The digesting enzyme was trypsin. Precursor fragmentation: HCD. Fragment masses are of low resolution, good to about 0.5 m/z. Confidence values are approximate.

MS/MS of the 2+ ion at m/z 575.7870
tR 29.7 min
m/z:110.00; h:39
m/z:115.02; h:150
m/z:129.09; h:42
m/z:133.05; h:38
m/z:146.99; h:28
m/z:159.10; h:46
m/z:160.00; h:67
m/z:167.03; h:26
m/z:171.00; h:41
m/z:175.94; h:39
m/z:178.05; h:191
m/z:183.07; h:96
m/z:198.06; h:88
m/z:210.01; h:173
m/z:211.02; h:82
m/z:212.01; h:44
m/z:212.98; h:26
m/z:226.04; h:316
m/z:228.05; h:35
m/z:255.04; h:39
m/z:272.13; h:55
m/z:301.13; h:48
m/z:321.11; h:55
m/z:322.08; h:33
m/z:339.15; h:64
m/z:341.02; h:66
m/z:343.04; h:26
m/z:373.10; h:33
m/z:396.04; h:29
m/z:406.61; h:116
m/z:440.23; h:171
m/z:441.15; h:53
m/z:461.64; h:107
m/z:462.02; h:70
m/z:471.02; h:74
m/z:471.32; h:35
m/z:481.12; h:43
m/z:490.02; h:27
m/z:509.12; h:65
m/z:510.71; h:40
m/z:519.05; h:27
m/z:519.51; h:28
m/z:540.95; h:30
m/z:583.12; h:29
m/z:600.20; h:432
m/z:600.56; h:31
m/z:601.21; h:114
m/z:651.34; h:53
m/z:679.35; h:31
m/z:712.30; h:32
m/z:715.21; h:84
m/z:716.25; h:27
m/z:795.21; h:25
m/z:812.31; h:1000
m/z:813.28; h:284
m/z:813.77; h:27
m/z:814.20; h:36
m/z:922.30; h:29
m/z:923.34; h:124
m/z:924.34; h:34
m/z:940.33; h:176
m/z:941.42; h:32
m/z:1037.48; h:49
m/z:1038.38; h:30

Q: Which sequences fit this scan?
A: LPQPDC(cam)PAPR
Confidence: 99%

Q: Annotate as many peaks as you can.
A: 272.13: y2, 343.04: y3, 440.23: y4, 600.20: y5, 715.21: y6, 812.31: y7, 406.61: y7++, 940.33: y8, 1037.48: y9, 339.15: b3, 255.04: y2-NH3, 583.12: y5-NH3, 795.21: y7-NH3, 922.30: y8-H2O, 923.34: y8-NH3, 461.64: y8-H2O++, 321.11: b3-H2O, 183.07: a2, 441.15: y4 13C, 716.25: y6 13C, 813.28: y7 13C, 924.34: y8-NH3 13C, 941.42: y8 13C, 1038.38: y9 13C

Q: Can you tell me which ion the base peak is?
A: The peak at m/z 812.31 comes from y7, that is, the last 7 residues (PDCPAPR), charge 1+.